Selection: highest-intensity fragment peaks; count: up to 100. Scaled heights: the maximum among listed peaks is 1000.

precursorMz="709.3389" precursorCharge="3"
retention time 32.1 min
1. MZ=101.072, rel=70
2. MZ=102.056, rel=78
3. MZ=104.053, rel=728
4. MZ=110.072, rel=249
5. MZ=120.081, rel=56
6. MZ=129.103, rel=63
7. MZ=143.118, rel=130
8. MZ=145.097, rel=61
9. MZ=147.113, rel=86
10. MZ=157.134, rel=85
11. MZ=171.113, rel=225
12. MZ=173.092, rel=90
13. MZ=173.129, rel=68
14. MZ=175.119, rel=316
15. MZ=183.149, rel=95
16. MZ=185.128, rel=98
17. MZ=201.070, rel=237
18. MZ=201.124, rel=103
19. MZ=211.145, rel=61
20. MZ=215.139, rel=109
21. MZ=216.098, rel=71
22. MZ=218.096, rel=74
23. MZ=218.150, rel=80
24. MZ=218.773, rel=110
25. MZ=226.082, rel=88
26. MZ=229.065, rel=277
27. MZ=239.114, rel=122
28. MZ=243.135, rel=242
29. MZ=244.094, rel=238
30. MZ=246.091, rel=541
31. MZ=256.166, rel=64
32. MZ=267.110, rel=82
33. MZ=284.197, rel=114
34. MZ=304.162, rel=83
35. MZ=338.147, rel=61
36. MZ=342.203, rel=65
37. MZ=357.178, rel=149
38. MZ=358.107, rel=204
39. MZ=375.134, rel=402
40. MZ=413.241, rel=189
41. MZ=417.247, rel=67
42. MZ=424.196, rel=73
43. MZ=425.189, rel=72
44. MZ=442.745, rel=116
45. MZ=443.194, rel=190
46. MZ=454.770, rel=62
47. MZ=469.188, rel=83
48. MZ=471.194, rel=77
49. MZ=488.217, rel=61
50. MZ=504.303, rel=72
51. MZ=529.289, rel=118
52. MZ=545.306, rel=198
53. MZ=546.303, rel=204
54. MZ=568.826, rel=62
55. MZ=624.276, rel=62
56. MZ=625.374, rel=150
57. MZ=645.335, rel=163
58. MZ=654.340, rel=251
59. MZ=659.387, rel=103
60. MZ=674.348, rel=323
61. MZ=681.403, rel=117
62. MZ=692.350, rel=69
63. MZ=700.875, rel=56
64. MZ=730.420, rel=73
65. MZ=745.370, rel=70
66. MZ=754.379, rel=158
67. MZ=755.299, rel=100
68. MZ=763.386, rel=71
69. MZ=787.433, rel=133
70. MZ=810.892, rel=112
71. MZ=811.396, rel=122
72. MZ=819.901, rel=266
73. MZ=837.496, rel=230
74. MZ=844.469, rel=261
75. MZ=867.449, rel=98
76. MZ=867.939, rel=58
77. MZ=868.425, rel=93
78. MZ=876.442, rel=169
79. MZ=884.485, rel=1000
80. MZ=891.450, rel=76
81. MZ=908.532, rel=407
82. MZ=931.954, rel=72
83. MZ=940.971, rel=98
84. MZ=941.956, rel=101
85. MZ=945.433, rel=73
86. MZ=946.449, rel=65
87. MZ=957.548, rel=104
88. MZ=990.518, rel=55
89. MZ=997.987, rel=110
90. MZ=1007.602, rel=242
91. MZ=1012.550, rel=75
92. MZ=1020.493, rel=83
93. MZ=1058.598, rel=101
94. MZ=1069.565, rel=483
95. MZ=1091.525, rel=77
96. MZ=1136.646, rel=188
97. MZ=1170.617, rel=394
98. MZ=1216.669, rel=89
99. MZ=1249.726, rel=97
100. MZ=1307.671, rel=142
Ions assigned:
m/z 175.119: y1 +R
m/z 304.162: y2 +E
m/z 417.247: y3 +I
m/z 545.306: y4 +Q
m/z 674.348: y5 +E
m/z 787.433: y6 +L
m/z 884.485: y7 +P
m/z 442.745: y7 2+
m/z 1012.550: y8 +Q
m/z 1069.565: y9 +G
m/z 1170.617: y10 +T
m/z 1307.671: y11 +H
m/z 654.340: y11 2+
m/z 754.379: y13 2+ +AE
m/z 819.901: y14 2+ +M
m/z 876.442: y15 2+ +L
m/z 940.971: y16 2+ +E
m/z 997.987: y17 2+ +N
m/z 246.091: b2 +MN
m/z 375.134: b3 +E
m/z 488.217: b4 +L
m/z 645.335: y11-H2O 2+
m/z 745.370: y13-H2O 2+
m/z 810.892: y14-H2O 2+
m/z 931.954: y16-H2O 2+
m/z 229.065: b2-NH3
m/z 358.107: b3-NH3
m/z 471.194: b4-NH3
m/z 218.096: a2
m/z 183.149: internal PL-CO
m/z 211.145: internal PL
m/z 215.139: internal EL-CO
m/z 216.098: internal NE-CO
m/z 226.082: internal NE-H2O
m/z 239.114: internal HT
m/z 243.135: internal EL
m/z 244.094: internal NE
m/z 267.110: internal EH
m/z 338.147: internal AEH
m/z 357.178: internal NEL
m/z 424.196: internal HTGQ
m/z 469.188: internal MAEH
m/z 101.072: immonium Q
m/z 102.056: immonium E
m/z 104.053: immonium M
m/z 110.072: immonium H
m/z 811.396: y14-H2O 2+ 13C
Candidate sequences:
1. MNELMAEHTGQPLEQIER [99%]
Elemental formula: C88H144N26O31S2
Monoisotopic mass: 2124.9932 Da
Precursor mass error: +0.8 ppm
Bonds covered: 16 of 17
Observed mass: 2124.995 Da
Order not fixed by the main ion series: A6-E7
Likely also present: AIAAAEQAYPAWR/2 at m/z 709.37, with b2 185.128, b3 256.166, y4 529.289, y5 692.350, y6 763.386, y7 891.450, y8 1020.493, y9 1091.525

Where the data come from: Digestion of the proteins employed trypsin. MS instrument: Q Exactive.